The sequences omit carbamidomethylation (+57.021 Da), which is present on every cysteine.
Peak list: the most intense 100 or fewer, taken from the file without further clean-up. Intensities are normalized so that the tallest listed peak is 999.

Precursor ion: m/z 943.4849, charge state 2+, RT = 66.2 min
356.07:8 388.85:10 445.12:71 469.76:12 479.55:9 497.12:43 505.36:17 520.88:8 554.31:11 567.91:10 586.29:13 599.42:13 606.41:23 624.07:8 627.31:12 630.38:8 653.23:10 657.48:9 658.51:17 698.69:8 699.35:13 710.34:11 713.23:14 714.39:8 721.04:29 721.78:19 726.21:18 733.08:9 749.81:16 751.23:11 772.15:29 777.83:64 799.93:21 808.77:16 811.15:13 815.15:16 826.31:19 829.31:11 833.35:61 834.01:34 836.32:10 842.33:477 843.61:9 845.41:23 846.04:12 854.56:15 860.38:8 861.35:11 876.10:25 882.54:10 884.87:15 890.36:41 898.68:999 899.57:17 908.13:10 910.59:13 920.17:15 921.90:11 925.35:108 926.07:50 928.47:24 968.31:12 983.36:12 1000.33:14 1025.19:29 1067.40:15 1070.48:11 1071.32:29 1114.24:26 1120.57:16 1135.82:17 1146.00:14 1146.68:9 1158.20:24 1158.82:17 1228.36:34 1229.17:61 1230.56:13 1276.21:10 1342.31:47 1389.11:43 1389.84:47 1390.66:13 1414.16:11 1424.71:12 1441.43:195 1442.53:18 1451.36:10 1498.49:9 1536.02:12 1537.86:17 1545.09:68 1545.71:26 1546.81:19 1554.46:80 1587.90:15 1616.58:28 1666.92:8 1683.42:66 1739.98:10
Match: IGVAGVCN[Deamidated]GGGGASALVLELA
Certainty: good
Mass error: -3.3 ppm | Matched intensity: 24% | Bonds covered: 11 of 20 | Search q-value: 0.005 | Residues whose order the peaks leave open: I1-V3, G5-V6, C7-N8, G9-A13, L20-A21
Fragment assignments:
- y4, 445.12
- b6, 497.12
- b8, 772.15
- y10-H2O or b11-H2O, 925.35
- b11-NH3, 926.07
- b13, 1071.32
- y13, 1114.24
- b14, 1158.20
- b15, 1229.17
- b16, 1342.31
- b17, 1441.43
- b17 13C, 1442.53
- y17, 1545.71
- y17 13C, 1546.81
- b18, 1554.46
- y18, 1616.58
- b19, 1683.42

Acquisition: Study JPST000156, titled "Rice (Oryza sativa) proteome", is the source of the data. The sample was sourced from Oryza sativa. Sample conditions: material: undifferentiated cultured cells; extract: tryptic digest; fraction: SCX flow-through. enzyme=trypsin. Instrument: LTQ Orbitrap (fragmentation by CID). Fragment tolerance: 0.5 m/z.